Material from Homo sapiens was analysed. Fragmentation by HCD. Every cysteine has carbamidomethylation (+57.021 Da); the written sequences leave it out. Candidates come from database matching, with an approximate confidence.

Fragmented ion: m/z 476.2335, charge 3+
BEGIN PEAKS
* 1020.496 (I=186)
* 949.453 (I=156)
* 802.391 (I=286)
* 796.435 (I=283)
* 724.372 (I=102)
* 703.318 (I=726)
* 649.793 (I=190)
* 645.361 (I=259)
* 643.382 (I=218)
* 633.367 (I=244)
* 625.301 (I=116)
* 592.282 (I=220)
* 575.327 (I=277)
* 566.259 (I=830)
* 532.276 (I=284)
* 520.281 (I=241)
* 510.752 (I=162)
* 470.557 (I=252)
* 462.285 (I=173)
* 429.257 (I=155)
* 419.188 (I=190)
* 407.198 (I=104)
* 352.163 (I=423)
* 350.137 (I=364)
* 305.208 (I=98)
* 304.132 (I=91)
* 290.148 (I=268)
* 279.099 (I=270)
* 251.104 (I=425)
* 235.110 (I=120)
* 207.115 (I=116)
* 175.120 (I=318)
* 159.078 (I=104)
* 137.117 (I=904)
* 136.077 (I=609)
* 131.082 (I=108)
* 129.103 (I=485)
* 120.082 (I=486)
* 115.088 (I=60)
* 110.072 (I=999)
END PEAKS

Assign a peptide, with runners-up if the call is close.
1) KDYAFVHFEDR (confidence 0.99)

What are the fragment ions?
immonium H = 110.072 | immonium F = 120.082 | immonium Y = 136.077 | y1 = 175.120 | internal YA-28 = 207.115 | internal YA = 235.110 | internal DY-28 = 251.104 | internal DY = 279.099 | y2 = 290.148 | internal DYA = 350.137 | y5^2 = 352.163 | b3 = 407.198 | y3 = 419.188 | parent-17^3 = 470.557 | y8^2 = 510.752 | y4 = 566.259 | y9^2 = 592.282 | b5 = 625.301 | y10^2 = 649.793 | y5 = 703.318 | b6 = 724.372 | y6 = 802.391 | y7 = 949.453 | y8 = 1020.496

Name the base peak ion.
That's immonium H at m/z 110.072, in other words the immonium ion of histidine.